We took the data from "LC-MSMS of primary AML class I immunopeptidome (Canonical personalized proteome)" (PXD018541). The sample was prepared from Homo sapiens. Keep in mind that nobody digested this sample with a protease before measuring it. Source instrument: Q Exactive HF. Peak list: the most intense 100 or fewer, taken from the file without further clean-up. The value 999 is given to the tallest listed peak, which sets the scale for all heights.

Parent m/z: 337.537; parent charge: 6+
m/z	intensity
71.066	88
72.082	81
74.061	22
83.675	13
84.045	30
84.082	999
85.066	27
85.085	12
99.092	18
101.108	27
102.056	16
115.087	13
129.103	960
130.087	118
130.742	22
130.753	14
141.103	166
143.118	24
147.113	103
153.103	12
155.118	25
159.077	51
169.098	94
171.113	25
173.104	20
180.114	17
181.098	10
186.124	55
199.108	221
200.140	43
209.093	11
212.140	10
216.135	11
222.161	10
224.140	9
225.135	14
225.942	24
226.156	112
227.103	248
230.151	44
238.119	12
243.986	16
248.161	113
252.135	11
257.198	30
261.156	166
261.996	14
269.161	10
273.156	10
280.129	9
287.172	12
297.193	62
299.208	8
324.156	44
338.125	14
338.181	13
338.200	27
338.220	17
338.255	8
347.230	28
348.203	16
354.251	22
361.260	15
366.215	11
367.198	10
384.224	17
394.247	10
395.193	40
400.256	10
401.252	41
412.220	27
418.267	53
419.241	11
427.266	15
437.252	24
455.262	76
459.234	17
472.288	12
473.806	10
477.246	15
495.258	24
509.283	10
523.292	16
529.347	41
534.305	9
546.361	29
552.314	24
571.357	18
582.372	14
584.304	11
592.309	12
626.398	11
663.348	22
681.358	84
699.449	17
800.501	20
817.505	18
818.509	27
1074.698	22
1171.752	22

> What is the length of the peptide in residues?
20 amino acid residues.

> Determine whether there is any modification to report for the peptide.
No modifications to list.

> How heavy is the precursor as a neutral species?
In daltons, 2019.178, from (m/z − 1.00728) × 6.

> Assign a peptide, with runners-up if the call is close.
PEPAKSAPAPKKGSKKAVTK (confidence 0.99)

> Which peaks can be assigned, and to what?
y1	147.113
y1²⁺	74.061
y2	248.161
y3	347.230
y4	418.267
y5	546.361
y8	818.509
y9²⁺	473.806
y10	1074.698
y11	1171.752
b2	227.103
b3	324.156
b4	395.193
b5	523.292
b7	681.358
y1-H2O	129.103
y1-NH3	130.087
y2-H2O	230.151
y4-H2O	400.256
y8-H2O	800.501
y10-NH3²⁺	529.347
b2-H2O	209.093
b6-H2O	592.309
b7-H2O	663.348
a2	199.108
a4	367.198
internal-AKS-H2O	269.161
internal-KGS	273.156
internal-AKS	287.172
internal-PAK	297.193
internal-KAV	299.208
internal-PKK	354.251
internal-PAKS	384.224
internal-PAPK	394.247
internal-KKGS	401.252
internal-PAKSA	455.262
internal-PAKSAP	552.314
internal-PKKGSK	626.398
imm. V	72.082
imm. E-H2O	84.045
imm. K-NH3	84.082
imm. K	101.108
imm. E	102.056
imm. K-NH3 isotope	85.085